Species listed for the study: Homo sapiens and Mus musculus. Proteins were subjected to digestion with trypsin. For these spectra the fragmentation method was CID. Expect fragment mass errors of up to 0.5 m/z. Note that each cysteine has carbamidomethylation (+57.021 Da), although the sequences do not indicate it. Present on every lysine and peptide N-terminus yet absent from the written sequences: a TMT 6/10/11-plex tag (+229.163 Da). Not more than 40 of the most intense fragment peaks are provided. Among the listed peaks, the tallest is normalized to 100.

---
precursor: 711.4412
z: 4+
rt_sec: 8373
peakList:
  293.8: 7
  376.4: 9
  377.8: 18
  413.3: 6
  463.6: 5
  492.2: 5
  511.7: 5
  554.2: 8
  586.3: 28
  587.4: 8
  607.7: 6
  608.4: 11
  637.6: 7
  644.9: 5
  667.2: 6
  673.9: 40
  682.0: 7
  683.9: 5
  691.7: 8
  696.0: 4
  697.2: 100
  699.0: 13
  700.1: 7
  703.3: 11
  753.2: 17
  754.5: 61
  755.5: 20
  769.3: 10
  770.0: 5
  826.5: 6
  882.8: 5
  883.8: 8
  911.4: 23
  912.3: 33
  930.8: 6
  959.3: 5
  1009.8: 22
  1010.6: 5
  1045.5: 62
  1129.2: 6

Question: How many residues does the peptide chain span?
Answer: Residue count: 22.

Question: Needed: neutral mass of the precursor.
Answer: First m/z − 1.00728, then × 4: 2841.736 Da.

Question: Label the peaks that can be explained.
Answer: y3++ = 293.8, y1+ = 376.4, y5++ = 377.8, y6++ = 413.3, y3+ = 586.3, y3+ 13C = 587.4, y11-H2O++ = 644.9, y5+ = 754.5, y5+ 13C = 755.5, b11++ = 769.3, b12++ = 826.5, b14++ = 911.4, y14++ = 930.8, y15++ = 959.3, b16++ = 1009.8, b17++ = 1045.5, b19++ = 1129.2

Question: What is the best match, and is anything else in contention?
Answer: DQGAVLLGPVKDLGPVAPAPIK
Posterior probability: 0.99

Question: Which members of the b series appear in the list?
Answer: b11, b12, b14, b16, b17 and b19.

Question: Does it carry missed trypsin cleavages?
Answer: n = 1; after K11.

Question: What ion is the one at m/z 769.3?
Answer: The signal at m/z 769.3 is annotated b11++: the first 11 residues (DQGAVLLGPVK), charge 2+.

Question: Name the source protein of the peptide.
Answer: Microtubule-associated protein 6 (Map6, Q7TSJ2, Mus musculus), residues 641 to 662.